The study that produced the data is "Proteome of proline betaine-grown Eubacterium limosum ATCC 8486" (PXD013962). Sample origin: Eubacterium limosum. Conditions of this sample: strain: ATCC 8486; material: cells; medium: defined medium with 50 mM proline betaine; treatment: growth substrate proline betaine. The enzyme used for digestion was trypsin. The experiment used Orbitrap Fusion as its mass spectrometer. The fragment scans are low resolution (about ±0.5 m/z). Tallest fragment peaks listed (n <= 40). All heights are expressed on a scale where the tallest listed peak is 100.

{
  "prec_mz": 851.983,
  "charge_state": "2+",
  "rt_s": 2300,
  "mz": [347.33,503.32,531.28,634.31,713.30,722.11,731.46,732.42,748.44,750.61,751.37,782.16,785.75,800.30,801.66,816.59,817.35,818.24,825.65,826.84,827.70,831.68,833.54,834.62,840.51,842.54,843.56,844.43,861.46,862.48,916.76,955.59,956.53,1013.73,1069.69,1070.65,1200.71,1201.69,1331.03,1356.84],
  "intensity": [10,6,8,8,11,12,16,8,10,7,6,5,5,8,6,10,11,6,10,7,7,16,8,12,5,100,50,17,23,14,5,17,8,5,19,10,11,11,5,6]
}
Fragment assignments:
y3 347.33
y5 531.28
y8 842.54
y9 955.59
y10 1069.69
y11 1200.71
y13^2 722.11
b4 503.32
b5 634.31
b6 748.44
b7 861.46
b12 1356.84
b6-NH3 731.46
a7 833.54
b6-NH3 M+1 732.42
b7 M+1 862.48
y9 M+1 956.53
y10 M+1 1070.65
Suggested sequence: IFLEMNIPLTALTAR (prob. 99%)
Mods: none
Elemental formula: C78H131N19O21S
Explained intensity: 56%
Bond coverage: 7 of 14
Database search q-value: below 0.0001
Observed mass: 1701.951 Da